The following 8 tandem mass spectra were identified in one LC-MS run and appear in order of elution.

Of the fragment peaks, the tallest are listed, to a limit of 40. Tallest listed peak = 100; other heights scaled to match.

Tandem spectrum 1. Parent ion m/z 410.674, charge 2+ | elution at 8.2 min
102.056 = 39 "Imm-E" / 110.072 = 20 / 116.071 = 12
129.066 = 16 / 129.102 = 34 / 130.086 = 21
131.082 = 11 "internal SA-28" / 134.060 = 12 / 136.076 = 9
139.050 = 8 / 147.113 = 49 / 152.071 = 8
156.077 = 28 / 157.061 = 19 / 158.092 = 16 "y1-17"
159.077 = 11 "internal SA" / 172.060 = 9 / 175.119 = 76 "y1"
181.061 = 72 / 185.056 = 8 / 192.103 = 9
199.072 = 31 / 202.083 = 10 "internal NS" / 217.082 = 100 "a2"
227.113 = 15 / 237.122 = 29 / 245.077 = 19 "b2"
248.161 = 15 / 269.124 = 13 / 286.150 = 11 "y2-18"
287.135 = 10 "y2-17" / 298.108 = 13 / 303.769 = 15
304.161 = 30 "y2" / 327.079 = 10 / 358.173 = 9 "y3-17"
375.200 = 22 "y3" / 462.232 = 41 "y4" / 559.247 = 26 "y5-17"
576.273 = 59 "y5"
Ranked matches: {"DENSAER": "99%"}

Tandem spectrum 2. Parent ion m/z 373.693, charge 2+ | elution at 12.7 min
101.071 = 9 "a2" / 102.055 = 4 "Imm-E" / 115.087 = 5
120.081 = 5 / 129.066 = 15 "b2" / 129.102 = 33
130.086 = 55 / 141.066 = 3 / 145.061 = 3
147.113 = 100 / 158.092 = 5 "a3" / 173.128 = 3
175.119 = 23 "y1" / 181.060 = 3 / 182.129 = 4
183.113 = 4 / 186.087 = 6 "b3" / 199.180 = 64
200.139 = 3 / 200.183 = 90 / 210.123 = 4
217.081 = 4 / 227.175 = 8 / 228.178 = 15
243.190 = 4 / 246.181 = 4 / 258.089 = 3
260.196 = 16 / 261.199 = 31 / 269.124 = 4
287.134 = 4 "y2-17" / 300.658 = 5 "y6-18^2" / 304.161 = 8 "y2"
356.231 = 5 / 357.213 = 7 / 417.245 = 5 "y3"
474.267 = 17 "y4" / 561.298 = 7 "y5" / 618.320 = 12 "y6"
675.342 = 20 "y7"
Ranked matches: {"AGGSGLER": "99%"}

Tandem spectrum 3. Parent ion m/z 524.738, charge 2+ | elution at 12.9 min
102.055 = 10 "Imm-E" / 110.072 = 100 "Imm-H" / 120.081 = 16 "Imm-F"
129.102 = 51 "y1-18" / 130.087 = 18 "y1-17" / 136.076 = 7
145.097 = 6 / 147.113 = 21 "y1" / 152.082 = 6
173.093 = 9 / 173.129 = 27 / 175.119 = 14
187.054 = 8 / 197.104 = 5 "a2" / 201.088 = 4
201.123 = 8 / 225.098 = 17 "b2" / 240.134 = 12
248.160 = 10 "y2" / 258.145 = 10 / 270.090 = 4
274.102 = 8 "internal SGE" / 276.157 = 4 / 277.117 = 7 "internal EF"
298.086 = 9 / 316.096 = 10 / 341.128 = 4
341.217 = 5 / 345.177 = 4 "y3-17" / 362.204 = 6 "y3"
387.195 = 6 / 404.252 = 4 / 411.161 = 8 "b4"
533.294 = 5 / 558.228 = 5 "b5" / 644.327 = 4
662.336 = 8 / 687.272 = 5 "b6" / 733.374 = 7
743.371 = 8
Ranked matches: {"HSGEFENTK": "99%"}

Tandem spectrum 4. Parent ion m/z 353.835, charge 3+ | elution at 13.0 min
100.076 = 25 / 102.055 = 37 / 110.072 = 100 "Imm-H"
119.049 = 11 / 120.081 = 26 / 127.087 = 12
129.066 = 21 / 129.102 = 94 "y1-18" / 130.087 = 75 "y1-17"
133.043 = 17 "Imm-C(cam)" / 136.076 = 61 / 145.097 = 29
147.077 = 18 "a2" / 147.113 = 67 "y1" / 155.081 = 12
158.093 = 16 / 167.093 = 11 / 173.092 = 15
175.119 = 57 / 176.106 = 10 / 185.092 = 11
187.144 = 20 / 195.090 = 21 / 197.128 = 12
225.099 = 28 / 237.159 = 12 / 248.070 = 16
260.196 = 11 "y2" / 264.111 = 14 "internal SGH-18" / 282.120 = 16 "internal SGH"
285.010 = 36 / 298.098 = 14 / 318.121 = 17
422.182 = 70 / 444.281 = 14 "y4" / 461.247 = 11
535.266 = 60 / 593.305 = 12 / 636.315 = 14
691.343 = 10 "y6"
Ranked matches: {"SSGHC(cam)SPSLK": "90%"}

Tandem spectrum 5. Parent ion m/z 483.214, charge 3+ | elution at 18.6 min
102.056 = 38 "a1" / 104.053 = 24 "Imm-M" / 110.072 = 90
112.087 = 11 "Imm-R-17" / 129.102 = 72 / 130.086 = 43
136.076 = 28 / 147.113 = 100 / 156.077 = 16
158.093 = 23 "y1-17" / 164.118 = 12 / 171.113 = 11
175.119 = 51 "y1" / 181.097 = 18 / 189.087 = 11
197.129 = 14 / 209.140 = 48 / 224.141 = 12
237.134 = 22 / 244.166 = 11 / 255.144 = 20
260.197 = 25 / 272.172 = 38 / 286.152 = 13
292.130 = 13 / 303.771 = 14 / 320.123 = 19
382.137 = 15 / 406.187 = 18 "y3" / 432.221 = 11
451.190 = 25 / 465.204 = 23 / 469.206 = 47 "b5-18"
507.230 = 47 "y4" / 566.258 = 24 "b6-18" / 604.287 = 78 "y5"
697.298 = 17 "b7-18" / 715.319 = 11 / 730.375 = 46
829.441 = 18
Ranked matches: {"EGGKDPMEPTC(cam)AR": "90%"}

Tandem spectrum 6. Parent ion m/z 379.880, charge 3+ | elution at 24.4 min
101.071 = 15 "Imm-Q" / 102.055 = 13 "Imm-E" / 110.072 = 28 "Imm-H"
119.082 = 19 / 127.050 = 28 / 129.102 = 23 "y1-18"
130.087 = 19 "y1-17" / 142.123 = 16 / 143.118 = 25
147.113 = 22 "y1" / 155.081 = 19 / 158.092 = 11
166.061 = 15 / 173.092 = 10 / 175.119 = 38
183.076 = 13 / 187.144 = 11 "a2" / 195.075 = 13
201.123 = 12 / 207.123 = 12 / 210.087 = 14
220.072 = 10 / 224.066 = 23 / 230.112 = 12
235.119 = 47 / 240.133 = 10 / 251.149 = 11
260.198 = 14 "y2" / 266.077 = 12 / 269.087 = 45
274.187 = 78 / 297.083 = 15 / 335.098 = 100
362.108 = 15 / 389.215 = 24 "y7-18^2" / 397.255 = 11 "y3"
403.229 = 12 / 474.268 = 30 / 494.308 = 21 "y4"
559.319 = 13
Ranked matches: {"LTQETAPHLK": "90%"}

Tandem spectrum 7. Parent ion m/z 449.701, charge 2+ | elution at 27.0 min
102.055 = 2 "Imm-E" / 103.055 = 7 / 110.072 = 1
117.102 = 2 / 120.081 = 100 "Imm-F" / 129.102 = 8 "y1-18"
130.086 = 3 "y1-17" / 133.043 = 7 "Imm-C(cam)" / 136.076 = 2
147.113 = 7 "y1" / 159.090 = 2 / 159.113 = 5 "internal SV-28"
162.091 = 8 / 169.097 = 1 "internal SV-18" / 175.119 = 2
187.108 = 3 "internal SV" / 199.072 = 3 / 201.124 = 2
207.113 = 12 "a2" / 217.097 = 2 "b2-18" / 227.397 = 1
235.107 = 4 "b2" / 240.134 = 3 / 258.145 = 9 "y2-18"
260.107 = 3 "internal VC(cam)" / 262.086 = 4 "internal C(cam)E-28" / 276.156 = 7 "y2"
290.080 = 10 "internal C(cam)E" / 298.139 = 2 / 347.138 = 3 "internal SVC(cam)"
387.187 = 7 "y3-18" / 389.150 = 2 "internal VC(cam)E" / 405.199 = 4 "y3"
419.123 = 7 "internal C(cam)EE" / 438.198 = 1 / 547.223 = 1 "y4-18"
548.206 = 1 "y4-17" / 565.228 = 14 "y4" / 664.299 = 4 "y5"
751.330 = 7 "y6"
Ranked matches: {"FSVC(cam)EEK": "99%"}

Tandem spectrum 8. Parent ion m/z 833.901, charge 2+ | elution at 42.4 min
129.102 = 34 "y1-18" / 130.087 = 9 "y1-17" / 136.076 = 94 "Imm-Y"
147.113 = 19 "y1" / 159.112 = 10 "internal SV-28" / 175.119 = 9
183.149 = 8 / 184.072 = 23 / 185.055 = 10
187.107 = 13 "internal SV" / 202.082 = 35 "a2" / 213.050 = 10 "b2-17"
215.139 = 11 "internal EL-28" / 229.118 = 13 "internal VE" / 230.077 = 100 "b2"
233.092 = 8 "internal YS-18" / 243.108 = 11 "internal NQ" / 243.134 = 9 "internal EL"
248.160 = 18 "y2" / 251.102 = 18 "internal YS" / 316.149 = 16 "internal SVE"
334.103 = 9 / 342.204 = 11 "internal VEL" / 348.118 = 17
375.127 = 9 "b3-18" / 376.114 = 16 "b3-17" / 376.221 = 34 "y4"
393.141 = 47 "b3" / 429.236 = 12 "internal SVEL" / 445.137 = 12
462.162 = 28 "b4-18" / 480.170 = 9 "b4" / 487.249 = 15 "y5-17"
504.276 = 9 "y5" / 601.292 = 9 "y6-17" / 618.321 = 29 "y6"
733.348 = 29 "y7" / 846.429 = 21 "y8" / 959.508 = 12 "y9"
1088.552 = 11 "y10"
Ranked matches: {"NDYSVELIDNQGATK": "99%"}

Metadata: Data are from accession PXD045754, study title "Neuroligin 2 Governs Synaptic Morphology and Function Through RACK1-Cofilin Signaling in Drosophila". The sample was sourced from Drosophila melanogaster. The study asks how Drosophila Neuroligin 2 (DNlg2) controls F-actin assembly at the neuromuscular junction. Mass spectrometry was used to find DNlg2-interacting proteins. One experiment used GFP-Trap pull-down of EGFP-tagged DNlg2 against a GFP-only control. The other used GST pull-downs of the extracellular and intracellular DNlg2 fragments incubated with adult fly head lysate. Recorded for this sample: extract: affinity pull-down. Digestion was done with trypsin. Fragmentation was carried out by HCD, with Q Exactive as the instrument.